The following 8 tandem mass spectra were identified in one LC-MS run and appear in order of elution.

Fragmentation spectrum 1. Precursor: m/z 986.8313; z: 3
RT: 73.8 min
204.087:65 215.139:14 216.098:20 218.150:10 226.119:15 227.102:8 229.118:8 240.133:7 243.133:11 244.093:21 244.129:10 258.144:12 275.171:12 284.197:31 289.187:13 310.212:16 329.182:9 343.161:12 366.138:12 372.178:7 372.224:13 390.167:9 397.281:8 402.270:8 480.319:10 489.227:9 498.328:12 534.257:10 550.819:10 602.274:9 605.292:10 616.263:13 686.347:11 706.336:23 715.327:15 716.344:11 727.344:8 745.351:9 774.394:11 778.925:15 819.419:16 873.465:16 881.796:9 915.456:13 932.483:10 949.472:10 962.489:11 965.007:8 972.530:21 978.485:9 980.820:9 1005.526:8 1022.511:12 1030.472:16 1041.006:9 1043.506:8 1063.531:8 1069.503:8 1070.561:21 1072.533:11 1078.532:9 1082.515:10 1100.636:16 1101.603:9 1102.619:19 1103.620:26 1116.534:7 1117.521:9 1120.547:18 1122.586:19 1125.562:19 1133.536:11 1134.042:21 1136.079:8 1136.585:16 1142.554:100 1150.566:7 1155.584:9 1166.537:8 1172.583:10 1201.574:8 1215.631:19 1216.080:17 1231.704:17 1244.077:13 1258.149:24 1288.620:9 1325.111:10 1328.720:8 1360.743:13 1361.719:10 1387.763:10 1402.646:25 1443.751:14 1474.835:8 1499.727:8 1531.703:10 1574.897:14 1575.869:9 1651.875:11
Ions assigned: y2 275.17; y3 372.22; y10 1100.64; y10²⁺ 550.82; y15 1651.88; y19²⁺ 1070.56; y20²⁺ 1136.08; b2 216.10; b3 329.18; y2-NH3 258.14; y20²⁺ 13C 1136.59
Peptide matches: {"NTLEEVMPEYVTYTSVISTIDAKPQK isolated at M+2": 0.90}

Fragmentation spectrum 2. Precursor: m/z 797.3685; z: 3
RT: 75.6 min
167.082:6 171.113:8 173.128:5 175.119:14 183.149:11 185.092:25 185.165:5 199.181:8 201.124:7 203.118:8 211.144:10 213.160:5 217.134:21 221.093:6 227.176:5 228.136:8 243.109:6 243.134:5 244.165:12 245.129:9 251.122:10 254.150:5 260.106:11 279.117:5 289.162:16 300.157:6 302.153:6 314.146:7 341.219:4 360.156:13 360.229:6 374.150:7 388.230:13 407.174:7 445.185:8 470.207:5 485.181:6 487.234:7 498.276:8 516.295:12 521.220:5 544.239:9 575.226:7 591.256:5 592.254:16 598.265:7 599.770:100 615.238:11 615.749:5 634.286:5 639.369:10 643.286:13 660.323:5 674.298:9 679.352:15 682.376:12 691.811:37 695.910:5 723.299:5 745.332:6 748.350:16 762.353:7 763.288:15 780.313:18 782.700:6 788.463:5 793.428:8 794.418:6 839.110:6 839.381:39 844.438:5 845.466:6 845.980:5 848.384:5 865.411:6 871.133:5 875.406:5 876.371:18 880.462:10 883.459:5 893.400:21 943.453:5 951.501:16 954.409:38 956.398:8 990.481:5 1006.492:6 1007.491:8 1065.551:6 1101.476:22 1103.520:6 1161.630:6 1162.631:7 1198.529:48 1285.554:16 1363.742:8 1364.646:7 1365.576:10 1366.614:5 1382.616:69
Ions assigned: y1 175.12; y2 289.16; y3 388.23; y4 516.30; y5 679.35; y6 839.38; y7 954.41; y8 1101.48; y9 1198.53; y9²⁺ 599.77; y10 1285.55; y10²⁺ 643.29; y11 1382.62; y11²⁺ 691.81; y12²⁺ 748.35; b2 279.12; b3 407.17; b4 521.22; b5 592.25; b6 723.30; b7 780.31; b8 893.40; b9 1006.49; y4-H2O 498.28; y9-NH3²⁺ 591.26; y10-H2O²⁺ 634.29; y11-NH3 1365.58; b5-NH3 575.23; b7-NH3 763.29; b8-NH3 876.37; a2 251.12; a8 865.41; internal PS-H2O 167.08; internal GI 171.11; internal IP-CO 183.15; internal PS 185.09; internal II-CO 199.18; internal IP 211.14; internal PF-CO 217.13; internal II 227.18; internal QV 228.14; internal QN 243.11; internal PF 245.13; internal MQ 260.11; internal MGI 302.15; internal QNA 314.15; internal PFD 360.16; internal MQN 374.15; internal MQNA 445.19; internal PSPFD 544.24; b9 13C 1007.49
Peptide matches: {"FMQNAMGIIPSPFDC[Carbamidomethyl]YQVNR isolated at M+2": 0.99}

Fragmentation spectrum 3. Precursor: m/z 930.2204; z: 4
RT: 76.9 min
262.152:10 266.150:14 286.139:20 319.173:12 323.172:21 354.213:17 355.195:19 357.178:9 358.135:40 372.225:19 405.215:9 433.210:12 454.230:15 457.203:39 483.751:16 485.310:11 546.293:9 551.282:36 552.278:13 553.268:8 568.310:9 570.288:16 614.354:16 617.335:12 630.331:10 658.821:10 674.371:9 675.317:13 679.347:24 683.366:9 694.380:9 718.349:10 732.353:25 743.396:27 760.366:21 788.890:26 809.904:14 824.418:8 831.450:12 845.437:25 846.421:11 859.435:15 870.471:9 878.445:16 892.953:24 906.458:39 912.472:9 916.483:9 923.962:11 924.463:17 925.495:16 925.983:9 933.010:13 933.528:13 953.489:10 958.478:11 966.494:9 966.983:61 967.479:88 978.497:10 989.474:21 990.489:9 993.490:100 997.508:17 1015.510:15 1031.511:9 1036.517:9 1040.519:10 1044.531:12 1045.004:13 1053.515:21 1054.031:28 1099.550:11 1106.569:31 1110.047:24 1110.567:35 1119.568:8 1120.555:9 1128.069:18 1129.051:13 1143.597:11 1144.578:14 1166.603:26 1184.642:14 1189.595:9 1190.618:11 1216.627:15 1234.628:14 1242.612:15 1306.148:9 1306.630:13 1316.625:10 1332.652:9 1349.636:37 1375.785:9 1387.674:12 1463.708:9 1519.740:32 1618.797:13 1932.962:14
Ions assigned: y3 372.23; y4 485.31; y5 614.35; y6 743.40; y7 906.46; y8 993.49; y9 1106.57; y10 1234.63; y16²⁺ 892.95; y30³⁺ 1144.58; b3 286.14; b4 433.21; b5 546.29; b9 1040.52; b11 1316.63; b11²⁺ 658.82; b12 1463.71; b12²⁺ 732.35; b13²⁺ 788.89; b14²⁺ 845.44; b17 1932.96; b17²⁺ 966.98; b18²⁺ 1015.51; b20²⁺ 1099.55; b21²⁺ 1128.07; b24²⁺ 1306.15; y3-H2O 354.21; y3-NH3 355.20; y10-H2O 1216.63; y11-NH3 1332.65; b17-NH3²⁺ 958.48; b21-NH3²⁺ 1119.57; a4 405.22; internal APP 266.15; internal PPAG 323.17; internal LDQ 357.18; internal PAGLD 454.23; internal PPAGLD 551.28; b17²⁺ 13C 967.48
Peptide matches: {"VDAFIKDNHFEFLLGDAPPAGLDQLSYEEIQPK isolated at M+1": 0.99}

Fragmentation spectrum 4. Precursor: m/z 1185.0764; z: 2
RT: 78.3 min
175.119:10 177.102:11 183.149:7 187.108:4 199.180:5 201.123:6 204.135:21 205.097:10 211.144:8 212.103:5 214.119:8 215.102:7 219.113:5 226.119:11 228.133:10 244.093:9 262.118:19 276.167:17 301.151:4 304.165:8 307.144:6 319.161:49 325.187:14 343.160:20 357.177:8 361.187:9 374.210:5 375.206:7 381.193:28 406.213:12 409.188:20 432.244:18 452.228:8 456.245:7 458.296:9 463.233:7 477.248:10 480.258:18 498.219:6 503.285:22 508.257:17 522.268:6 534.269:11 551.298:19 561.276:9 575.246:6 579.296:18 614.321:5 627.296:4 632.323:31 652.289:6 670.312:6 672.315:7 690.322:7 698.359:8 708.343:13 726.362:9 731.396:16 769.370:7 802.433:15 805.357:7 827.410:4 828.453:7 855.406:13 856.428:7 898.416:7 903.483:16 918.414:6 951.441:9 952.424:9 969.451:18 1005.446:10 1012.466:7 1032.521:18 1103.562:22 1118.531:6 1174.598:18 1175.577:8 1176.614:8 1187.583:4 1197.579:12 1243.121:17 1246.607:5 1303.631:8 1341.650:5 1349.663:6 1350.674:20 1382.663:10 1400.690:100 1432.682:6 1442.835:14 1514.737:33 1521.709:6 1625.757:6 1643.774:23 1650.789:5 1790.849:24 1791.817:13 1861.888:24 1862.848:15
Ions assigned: y2 204.14; y3 319.16; y4 432.24; y5 503.29; y6 632.32; y7 731.40; y8 802.43; y9 903.48; y10 1032.52; y11 1103.56; y12 1174.60; y13 1303.63; y14 1400.69; y15 1514.74; y16 1643.77; y17 1790.85; y18 1861.89; b2 205.10; b3 262.12; b4 409.19; b5 508.26; b6 579.30; b7 726.36; b8 855.41; b9 969.45; y2-NH3 187.11; y3-H2O 301.15; y6-H2O 614.32; y16-H2O 1625.76; b9-H2O 951.44; b9-NH3 952.42; a2 177.10; a4 381.19; a5 480.26; a6 551.30; a8 827.41; internal NP 212.10; internal AF 219.11; internal EN 244.09; internal GFV 304.17; internal ALN[Deamidated]G 357.18; internal GFVA 375.21; internal PEAAE 498.22
Peptide matches: {"GFGFVAFENPEAAETAVEALN[Deamidated]GK": 0.90}

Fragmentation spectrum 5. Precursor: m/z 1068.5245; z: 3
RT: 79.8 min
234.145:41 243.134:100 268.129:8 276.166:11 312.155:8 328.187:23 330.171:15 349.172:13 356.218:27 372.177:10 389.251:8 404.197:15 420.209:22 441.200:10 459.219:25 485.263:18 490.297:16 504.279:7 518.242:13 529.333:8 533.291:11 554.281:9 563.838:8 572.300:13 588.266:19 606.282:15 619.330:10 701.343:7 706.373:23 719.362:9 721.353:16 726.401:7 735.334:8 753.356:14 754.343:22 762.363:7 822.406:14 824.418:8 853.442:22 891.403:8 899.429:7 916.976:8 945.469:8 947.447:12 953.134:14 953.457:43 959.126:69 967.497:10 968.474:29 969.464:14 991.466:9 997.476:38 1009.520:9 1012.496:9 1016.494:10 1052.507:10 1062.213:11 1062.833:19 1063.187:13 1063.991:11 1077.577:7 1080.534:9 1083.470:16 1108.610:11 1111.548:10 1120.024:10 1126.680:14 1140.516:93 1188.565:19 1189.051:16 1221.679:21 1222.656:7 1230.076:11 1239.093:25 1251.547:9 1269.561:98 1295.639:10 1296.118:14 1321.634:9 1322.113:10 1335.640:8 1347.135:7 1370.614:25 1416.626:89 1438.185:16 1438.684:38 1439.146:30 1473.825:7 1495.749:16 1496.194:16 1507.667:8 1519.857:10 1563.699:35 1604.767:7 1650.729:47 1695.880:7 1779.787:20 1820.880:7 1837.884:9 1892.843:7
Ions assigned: y2 234.15; y3 349.17; y4 420.21; y5 533.29; y7 721.35; y8 822.41; y9 953.46; y10 1052.51; y12 1269.56; y13 1370.61; y14 1507.67; y14²⁺ 754.34; y20²⁺ 1120.02; y21²⁺ 1188.57; y22²⁺ 1239.09; y23²⁺ 1295.64; y26²⁺ 1438.19; y26³⁺ 959.13; y27³⁺ 997.48; b3 328.19; b7 726.40; b10 1077.58; b15 1695.88; b16²⁺ 916.98; b17²⁺ 967.50; b24²⁺ 1335.64; y10-NH3²⁺ 518.24; y12-H2O 1251.55; y22-H2O²⁺ 1230.08; internal VDP 312.16; y26²⁺ 13C 1438.68
Peptide matches: {"LVDPSTITHLFQLTEHTGC[Carbamidomethyl]VMTGMIADSK isolated at M+1": 0.99}

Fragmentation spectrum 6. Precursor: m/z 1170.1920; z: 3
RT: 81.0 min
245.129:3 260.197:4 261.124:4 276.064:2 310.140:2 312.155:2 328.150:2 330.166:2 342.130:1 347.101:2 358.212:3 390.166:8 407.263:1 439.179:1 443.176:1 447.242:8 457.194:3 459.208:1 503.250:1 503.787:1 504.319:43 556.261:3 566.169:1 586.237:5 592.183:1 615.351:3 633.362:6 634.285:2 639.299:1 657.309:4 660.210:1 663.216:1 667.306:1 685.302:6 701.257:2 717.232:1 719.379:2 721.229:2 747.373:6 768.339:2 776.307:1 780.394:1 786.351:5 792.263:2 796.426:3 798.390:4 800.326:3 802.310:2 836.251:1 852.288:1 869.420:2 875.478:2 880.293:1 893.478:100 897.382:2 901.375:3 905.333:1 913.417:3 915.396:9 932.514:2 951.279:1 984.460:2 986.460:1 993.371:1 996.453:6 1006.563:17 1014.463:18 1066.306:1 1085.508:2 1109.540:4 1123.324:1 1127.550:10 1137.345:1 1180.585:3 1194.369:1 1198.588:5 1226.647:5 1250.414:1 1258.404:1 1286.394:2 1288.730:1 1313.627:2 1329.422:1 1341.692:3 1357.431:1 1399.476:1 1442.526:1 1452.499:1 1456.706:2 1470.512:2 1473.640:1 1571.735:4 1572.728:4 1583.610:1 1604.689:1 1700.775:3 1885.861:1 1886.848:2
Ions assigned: y2 260.20; y3 407.26; y4 504.32; y5 633.36; y6 796.43; y7 893.48; y7²⁺ 447.24; y8 1006.56; y8²⁺ 503.79; y10 1226.65; y12 1456.71; y13 1571.74; y14 1700.78; y16 1885.86; b3 330.17; b5 556.26; b6 657.31; b7 786.35; b8 915.40; b9 1014.46; b10 1127.55; b11 1198.59; b12 1313.63; b13 1473.64; y5-H2O 615.35; y7-H2O 875.48; b3-H2O 312.16; b6-H2O 639.30; b7-H2O 768.34; b8-H2O 897.38; b9-H2O 996.45; b10-H2O 1109.54; b11-H2O 1180.59; internal PF 245.13; internal PY 261.12; internal DC[Carbamidomethyl] 276.06; internal PET-H2O 310.14; internal PET 328.15; internal DPE 342.13; internal ADC[Carbamidomethyl] 347.10; internal PFL 358.21; internal PYE 390.17; internal TDPE 443.18; internal PETE 457.19; internal TEEV 459.21; internal IPYE 503.25; internal PETEE 586.24; internal PYEPF 634.29; internal PETEEV 685.30; internal PYEPFL 747.37; y13 13C 1572.73
Peptide matches: {"LTDPETEEVLADC[Carbamidomethyl]M[Oxidation]GQEDDDGYIPYEPFLK isolated at M+3": 0.90}

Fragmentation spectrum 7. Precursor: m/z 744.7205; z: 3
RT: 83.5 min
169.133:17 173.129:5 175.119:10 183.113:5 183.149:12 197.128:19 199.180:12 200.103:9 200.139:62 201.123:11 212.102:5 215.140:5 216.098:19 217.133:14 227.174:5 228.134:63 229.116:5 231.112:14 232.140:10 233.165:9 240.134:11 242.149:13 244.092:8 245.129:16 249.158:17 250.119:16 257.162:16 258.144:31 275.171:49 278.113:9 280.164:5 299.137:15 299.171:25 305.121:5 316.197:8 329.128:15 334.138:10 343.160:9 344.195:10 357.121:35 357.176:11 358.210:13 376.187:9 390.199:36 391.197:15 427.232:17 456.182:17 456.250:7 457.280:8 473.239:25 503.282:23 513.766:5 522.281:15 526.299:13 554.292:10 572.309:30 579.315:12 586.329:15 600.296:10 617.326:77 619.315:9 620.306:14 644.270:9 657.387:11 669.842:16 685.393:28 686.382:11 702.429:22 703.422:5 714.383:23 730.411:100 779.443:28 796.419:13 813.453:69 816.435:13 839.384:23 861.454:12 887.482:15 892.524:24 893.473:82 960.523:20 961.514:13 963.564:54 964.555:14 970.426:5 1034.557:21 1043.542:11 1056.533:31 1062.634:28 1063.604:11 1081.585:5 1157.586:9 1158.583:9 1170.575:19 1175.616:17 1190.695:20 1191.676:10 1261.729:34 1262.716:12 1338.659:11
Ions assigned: y2 275.17; y3 390.20; y4 503.28; y5 617.33; y6 730.41; y7 893.47; y8 1056.53; y9 1170.58; b2 197.13; b3 344.20; b4 457.28; b5 572.31; b6 685.39; b7 813.45; b8 960.52; b10 1175.62; b11 1338.66; y2-H2O 257.16; y2-NH3 258.14; y5-NH3 600.30; b5-H2O 554.29; b7-NH3 796.42; b9-H2O 1043.54; b10-H2O 1157.59; b10-NH3 1158.58; a2 169.13; a3 316.20; internal NLD 343.16; internal DLQ 357.18; internal PFL 358.21; internal FLD 376.19; internal YLN 391.20; internal PFLD 473.24; internal PFLDLQ 714.38
Peptide matches: {"VPFLDLQFTNYYLNLDQK isolated at M+1": 0.99}

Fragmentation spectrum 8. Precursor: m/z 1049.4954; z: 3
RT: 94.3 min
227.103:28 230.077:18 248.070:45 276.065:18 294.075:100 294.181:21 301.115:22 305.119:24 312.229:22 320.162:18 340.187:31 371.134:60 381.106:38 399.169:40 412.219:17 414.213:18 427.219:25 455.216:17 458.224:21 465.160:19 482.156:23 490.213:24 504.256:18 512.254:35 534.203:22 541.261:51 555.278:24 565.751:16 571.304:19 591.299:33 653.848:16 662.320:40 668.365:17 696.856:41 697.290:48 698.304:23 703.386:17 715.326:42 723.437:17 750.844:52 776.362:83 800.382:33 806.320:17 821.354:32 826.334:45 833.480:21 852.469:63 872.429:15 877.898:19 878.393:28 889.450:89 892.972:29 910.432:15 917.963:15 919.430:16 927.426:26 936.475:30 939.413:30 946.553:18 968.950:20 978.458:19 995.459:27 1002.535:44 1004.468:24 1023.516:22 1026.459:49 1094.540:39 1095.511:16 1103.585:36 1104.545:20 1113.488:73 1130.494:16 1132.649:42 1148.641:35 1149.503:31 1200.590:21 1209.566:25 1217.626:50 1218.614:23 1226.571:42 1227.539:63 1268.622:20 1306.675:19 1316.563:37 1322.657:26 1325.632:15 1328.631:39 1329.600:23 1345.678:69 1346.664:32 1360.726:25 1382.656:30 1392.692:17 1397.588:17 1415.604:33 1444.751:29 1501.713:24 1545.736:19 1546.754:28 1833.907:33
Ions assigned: y2 294.18; y6 697.29; y7 826.33; y8 939.41; y9 1026.46; y10 1113.49; y11 1226.57; y12 1325.63; y13 1382.66; y14 1545.74; y28³⁺ 978.46; b5 490.21; b9 806.32; b12 1130.49; b14 1316.56; y11-NH3 1209.57; y23-H2O²⁺ 1218.61
Peptide matches: {"GGPFMGGSDPNLADLAVYGVLSSIEGC[Carbamidomethyl]DAFK isolated at M+2": 0.90}

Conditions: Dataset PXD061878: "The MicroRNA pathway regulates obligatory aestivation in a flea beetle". The specimen is from Psylliodes chrysocephalus. The sample: material: whole body, adult females (pool of 4). The sample was digested using trypsin. Run on Q Exactive, fragmented with HCD.